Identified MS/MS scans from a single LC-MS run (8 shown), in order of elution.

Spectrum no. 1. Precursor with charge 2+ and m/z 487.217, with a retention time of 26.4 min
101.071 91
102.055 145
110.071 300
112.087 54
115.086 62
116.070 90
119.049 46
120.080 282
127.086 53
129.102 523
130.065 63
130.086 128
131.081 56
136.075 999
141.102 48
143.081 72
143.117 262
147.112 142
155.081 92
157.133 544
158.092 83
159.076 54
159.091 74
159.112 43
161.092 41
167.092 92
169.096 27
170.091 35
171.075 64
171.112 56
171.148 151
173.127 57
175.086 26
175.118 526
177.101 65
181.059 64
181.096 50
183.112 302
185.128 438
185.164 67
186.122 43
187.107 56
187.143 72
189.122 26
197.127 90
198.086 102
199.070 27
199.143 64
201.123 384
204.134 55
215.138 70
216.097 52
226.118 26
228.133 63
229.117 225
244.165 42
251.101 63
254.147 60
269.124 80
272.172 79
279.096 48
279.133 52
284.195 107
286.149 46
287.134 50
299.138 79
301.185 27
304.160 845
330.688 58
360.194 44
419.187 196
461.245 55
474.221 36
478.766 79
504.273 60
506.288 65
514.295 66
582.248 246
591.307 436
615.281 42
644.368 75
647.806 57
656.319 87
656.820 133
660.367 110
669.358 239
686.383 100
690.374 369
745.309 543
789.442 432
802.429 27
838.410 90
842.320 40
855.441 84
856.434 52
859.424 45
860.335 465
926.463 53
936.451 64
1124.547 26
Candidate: LDYYDER
Est. probability: 0.99
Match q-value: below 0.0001 | Protein match: Uncharacterized protein (PTTT1_LOCUS3893, A0A8J9SN50)
Assignments: 136.075 [immonium Y] | 304.160 [y2] | 745.309 [y5] | 175.118 [y1] | 860.335 [y6] | 201.123 [a2] | 582.248 [y4] | 229.117 [b2] | 419.187 [y3] | 102.055 [immonium E] | 158.092 [y1-17] | 112.087 [immonium R-17] | 287.134 [y2-17] | 286.149 [y2-18] | 842.320 [y6-18]

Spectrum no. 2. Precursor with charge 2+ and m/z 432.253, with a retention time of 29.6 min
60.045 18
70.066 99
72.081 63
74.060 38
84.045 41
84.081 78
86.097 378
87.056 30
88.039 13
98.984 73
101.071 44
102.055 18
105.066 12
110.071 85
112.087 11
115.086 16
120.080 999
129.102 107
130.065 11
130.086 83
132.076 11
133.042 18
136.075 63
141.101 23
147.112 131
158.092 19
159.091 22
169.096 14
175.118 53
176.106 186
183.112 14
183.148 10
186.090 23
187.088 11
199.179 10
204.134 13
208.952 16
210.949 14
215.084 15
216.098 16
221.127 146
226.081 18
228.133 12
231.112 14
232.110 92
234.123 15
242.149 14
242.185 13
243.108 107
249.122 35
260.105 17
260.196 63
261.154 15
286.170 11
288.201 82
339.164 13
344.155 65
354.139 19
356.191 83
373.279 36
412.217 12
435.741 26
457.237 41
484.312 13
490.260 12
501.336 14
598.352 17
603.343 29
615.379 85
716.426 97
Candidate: FTNQLLK
Est. probability: 0.99
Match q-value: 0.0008 | Protein match: NAD(P)-binding domain-containing protein (PHATRDRAFT_47152, B7G2N7)
Assignments: 120.080 [immonium F] | 86.097 [immonium L/I] | 221.127 [a2] | 147.112 [y1] | 129.102 [y1-18] | 243.108 [internal NQ] | 716.426 [y6] | 615.379 [y5] | 356.191 [internal NQL] | 130.086 [y1-17] | 84.081 [immonium K-17] | 344.155 [internal TNQ] | 260.196 [y2] | 101.071 [immonium Q] | 457.237 [internal TNQL] | 84.045 [immonium Q-17] | 74.060 [immonium T] | 373.279 [y3] | 249.122 [b2] | 87.056 [immonium N] | 598.352 [y5-17] | 216.098 [internal TN] | 242.149 [internal QL] | 231.112 [b2-18] | 501.336 [y4] | 484.312 [y4-17] | 242.185 [y2-18]

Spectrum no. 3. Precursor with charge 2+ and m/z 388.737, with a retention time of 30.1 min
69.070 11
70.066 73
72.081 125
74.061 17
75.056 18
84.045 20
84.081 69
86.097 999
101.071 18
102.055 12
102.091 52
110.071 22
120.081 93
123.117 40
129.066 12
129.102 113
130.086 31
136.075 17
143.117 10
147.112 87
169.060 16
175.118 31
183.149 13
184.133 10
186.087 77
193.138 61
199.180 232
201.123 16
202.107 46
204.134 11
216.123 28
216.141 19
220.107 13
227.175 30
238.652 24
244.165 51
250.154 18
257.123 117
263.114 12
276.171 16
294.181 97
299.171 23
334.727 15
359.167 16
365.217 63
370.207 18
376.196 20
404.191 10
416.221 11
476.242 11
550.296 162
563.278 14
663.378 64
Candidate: LLGQAFK
Est. probability: 0.99
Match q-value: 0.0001 | Protein match: glycine--tRNA ligase (PTTT1_LOCUS54083, A0A8J9SY75)
Assignments: 86.097 [immonium L/I] | 199.180 [a2] | 550.296 [y5] | 257.123 [internal GQA] | 129.102 [y1-18] | 294.181 [y2] | 120.081 [immonium F] | 147.112 [y1] | 186.087 [internal GQ] | 84.081 [immonium K-17] | 663.378 [y6] | 365.217 [y3] | 130.086 [y1-17] | 227.175 [b2] | 299.171 [internal LGQ] | 84.045 [immonium Q-17] | 101.071 [immonium Q] | 370.207 [internal LGQA] | 276.171 [y2-18] | 404.191 [internal GQAF]

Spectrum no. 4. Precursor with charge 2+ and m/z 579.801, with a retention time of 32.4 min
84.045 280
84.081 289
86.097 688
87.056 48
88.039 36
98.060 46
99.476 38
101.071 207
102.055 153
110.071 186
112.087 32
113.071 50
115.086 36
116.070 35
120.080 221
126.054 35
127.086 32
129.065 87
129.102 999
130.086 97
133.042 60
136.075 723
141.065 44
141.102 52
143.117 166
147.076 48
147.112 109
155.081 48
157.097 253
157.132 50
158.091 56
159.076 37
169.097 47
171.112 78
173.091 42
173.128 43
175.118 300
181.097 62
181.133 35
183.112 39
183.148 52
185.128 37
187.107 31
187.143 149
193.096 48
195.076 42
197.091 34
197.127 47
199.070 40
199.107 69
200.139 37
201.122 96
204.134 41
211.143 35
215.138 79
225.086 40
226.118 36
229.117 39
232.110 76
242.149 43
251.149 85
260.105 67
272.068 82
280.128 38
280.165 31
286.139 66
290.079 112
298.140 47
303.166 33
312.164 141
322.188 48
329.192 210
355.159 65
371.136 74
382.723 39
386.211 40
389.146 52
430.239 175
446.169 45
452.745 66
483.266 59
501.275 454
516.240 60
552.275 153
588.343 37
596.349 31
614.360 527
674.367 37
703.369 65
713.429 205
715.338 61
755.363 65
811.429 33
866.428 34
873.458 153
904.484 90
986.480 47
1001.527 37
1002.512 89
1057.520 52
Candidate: GVEC[Carbamidomethyl]VIATPGR
Est. probability: 0.99
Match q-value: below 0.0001 | Protein match: RNA helicase (PTTT1_LOCUS30319, A0A8J9S9X0)
Assignments: 129.102 [a2] | 86.097 [immonium L/I] | 614.360 [y6] | 501.275 [y5] | 175.118 [y1] | 84.045 [immonium E-18] | 157.097 [b2] | 329.192 [y3] | 713.429 [y7] | 430.239 [y4] | 873.458 [y8] | 102.055 [immonium E] | 312.164 [y3-17] | 290.079 [internal EC[Carbamidomethyl]] | 201.122 [internal VE-28] | 272.068 [internal EC[Carbamidomethyl]-18] | 171.112 [internal TP-28] | 232.110 [internal C[Carbamidomethyl]V-28] | 371.136 [internal VEC[Carbamidomethyl]-18] | 199.107 [internal TP] | 260.105 [internal C[Carbamidomethyl]V] | 286.139 [b3] | 181.097 [internal TP-18] | 133.042 [immonium C(cam)] | 483.266 [y5-18] | 158.091 [y1-17] | 389.146 [internal VEC[Carbamidomethyl]] | 157.132 [internal IA-28] | 155.081 [internal PG] | 446.169 [b4] | 173.091 [internal AT] | 229.117 [internal VE] | 185.128 [internal IA] | 112.087 [immonium R-17] | 127.086 [internal PG-28] | 596.349 [y6-18]

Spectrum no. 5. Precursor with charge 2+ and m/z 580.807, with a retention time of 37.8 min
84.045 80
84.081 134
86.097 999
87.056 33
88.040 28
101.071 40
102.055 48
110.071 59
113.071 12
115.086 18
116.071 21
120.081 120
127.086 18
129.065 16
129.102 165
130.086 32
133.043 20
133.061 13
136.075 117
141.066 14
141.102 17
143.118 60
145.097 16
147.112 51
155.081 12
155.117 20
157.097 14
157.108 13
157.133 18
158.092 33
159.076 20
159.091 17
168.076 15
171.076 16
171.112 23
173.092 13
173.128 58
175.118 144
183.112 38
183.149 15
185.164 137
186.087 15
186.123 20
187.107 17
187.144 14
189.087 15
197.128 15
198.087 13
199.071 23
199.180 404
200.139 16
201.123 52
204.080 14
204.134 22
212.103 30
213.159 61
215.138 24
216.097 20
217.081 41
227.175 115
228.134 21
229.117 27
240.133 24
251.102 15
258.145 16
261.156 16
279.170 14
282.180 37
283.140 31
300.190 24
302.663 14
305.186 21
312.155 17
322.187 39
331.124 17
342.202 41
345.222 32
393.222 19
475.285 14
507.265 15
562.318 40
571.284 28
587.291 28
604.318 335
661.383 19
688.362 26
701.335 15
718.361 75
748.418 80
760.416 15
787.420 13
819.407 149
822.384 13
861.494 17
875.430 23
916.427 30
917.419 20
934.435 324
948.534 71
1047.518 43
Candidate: LLDTNPNAFR
Est. probability: 0.99
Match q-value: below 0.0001 | Protein match: magnesium chelatase (CHLH, B5Y3F4)
Assignments: 86.097 [immonium L/I] | 199.180 [a2] | 604.318 [y5] | 934.435 [y8] | 819.407 [y7] | 175.118 [y1] | 120.081 [immonium F] | 227.175 [b2] | 718.361 [y6] | 201.123 [internal LD-28] | 1047.518 [y9] | 342.202 [b3] | 217.081 [internal DT] | 322.187 [y2] | 158.092 [y1-17] | 87.056 [immonium N] | 283.140 [internal PNA] | 212.103 [internal NP] | 916.427 [y8-18] | 587.291 [y5-17] | 88.040 [immonium D] | 229.117 [internal LD] | 199.071 [internal DT-18] | 216.097 [internal TN] | 393.222 [y3] | 331.124 [internal DTN] | 507.265 [y4] | 189.087 [internal DT-28] | 701.335 [y6-17] | 186.087 [internal NA] | 302.663 [y5^2] | 198.087 [internal TN-18] | 157.108 [y1-18]

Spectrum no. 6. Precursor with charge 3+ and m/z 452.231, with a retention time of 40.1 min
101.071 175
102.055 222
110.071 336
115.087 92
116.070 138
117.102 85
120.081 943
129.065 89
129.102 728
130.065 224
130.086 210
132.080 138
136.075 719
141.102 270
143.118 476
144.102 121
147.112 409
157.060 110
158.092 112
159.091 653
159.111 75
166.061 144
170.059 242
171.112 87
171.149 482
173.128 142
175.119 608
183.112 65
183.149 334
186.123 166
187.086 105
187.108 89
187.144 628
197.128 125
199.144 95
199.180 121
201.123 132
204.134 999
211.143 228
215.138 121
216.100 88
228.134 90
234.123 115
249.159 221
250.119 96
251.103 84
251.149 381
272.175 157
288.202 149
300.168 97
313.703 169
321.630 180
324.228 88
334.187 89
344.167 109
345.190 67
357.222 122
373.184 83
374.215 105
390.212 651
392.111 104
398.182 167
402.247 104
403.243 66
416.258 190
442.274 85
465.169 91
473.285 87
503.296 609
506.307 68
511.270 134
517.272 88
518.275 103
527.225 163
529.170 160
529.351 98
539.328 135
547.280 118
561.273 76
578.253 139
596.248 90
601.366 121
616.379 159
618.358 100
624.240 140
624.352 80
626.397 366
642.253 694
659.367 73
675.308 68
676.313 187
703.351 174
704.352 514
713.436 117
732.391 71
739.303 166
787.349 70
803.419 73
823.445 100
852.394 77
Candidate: IHM[Oxidation]EDPLLWGK
Est. probability: 0.99
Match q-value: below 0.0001 | Protein match: Solute carrier protein 4 family (ptSLC4-2, L8B080)
Assignments: 204.134 [y2] | 129.102 [y1-18] | 642.253 [b5] | 159.091 [immonium W] | 390.212 [y3] | 503.296 [y4] | 147.112 [y1] | 251.149 [b2] | 110.071 [immonium H] | 102.055 [immonium E] | 130.086 [y1-17] | 321.630 [b5^2] | 398.182 [b3] | 186.123 [y2-18] | 739.303 [b6] | 527.225 [b4] | 529.170 [internal HM[Oxidation]ED] | 616.379 [y5] | 624.240 [b5-18] | 578.253 [b5-64] | 357.222 [y6^2] | 713.436 [y6] | 392.111 [internal M[Oxidation]ED] | 187.108 [y2-17] | 334.187 [b3-64] | 324.228 [internal PLL] | 373.184 [y3-17] | 852.394 [b7] | 675.308 [b6-64]

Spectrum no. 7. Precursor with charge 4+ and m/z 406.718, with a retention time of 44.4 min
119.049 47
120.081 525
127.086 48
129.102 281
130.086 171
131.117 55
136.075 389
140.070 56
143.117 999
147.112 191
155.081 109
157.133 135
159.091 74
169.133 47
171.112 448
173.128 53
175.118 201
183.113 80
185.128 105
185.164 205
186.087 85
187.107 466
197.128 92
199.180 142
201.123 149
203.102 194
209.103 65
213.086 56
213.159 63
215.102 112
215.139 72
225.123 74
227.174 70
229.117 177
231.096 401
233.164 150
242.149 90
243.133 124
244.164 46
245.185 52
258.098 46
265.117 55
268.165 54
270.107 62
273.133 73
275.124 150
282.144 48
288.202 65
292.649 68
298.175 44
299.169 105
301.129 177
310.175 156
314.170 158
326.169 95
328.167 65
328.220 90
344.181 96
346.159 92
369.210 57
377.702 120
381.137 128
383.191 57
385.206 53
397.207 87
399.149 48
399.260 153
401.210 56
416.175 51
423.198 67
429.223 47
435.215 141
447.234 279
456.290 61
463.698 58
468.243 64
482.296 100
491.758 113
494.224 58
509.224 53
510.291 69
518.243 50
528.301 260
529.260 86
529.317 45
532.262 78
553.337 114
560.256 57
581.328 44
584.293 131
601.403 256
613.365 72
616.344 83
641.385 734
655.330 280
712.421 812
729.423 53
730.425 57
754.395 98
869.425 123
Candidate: TELQGLLDVAHHYK
Est. probability: 0.99
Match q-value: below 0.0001 | Protein match: ornithine carbamoyltransferase (PHATRDRAFT_30514, B7GBF1)
Assignments: 231.096 [b2] | 136.075 [immonium Y] | 129.102 [y1-18] | 655.330 [y5] | 447.234 [y3] | 203.102 [a2] | 147.112 [y1] | 130.086 [y1-17] | 310.175 [y2] | 435.215 [y7^2] | 584.293 [y4] | 869.425 [y7] | 377.702 [y6^2] | 491.758 [y8^2] | 299.169 [internal LQG] | 754.395 [y6] | 344.181 [b3] | 326.169 [b3-18] | 346.159 [internal AHH] | 529.260 [b5] | 292.649 [y4^2] | 423.198 [internal DVAH] | 328.167 [y5^2] | 213.086 [b2-18] | 509.224 [internal AHHY] | 429.223 [y3-18]

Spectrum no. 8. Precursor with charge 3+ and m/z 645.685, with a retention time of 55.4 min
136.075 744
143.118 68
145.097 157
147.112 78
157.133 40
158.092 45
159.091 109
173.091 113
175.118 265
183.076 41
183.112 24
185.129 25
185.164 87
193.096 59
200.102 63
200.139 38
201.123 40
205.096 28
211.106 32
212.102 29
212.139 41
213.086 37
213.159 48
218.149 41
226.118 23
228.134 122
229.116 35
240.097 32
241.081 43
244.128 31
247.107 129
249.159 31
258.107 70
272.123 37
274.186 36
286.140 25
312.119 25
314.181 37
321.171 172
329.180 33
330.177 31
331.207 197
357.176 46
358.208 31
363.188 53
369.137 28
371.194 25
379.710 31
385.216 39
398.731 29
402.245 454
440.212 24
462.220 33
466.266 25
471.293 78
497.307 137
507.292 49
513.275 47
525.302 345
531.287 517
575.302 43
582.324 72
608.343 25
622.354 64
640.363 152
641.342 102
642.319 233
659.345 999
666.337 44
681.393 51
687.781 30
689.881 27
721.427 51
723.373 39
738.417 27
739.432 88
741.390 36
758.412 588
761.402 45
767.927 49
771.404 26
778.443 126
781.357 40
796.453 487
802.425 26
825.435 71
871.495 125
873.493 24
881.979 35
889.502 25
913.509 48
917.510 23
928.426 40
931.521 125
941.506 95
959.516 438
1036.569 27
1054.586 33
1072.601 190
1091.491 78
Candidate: TAIDGVVDKFKDIAVTDK
Est. probability: 0.90
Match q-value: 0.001 | Protein match: Succinate dehydrogenase [ubiquinone] flavoprotein subunit, mitochondrial (SDH1, B5Y5N6)
Assignments: 145.097 [a2] | 871.495 [y8-18] | 173.091 [b2] | 147.112 [y1] | 825.435 [y15^2] | 363.188 [y3] | 767.927 [y14^2] | 761.402 [y7] | 881.979 [y16^2] | 244.128 [y2-18] | 1036.569 [y9] | 689.881 [y12^2] | 889.502 [y8] | 440.212 [b5-18] | 917.510 [y17^2]

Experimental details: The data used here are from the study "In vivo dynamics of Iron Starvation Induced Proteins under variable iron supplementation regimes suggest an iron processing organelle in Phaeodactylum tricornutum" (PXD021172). Material from Phaeodactylum tricornutum was analysed. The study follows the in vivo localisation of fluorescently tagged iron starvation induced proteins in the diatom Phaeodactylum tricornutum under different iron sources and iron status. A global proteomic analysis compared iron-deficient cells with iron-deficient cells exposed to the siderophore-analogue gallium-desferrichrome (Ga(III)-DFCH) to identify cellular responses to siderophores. Conditions of this sample: material: cells. Cleaved with trypsin. Instrument: Q Exactive Plus.